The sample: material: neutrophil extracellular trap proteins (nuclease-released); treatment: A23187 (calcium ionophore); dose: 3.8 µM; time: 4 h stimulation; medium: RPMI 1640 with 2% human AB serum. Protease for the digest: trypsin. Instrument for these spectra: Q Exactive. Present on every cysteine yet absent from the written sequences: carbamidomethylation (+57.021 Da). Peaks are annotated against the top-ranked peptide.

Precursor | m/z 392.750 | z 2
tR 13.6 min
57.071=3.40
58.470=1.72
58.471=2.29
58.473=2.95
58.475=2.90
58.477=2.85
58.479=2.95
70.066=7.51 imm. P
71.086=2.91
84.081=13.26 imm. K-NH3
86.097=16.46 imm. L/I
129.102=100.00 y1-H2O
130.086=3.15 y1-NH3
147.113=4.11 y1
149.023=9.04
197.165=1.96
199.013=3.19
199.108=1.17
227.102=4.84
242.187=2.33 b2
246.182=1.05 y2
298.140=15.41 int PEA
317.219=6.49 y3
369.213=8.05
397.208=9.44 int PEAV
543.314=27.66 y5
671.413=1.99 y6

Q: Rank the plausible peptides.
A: IKPEAVK (almost certain)

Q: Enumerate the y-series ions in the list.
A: y1, y2, y3, y5 and y6.

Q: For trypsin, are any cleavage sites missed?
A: The peptide contains none.

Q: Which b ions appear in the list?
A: b2.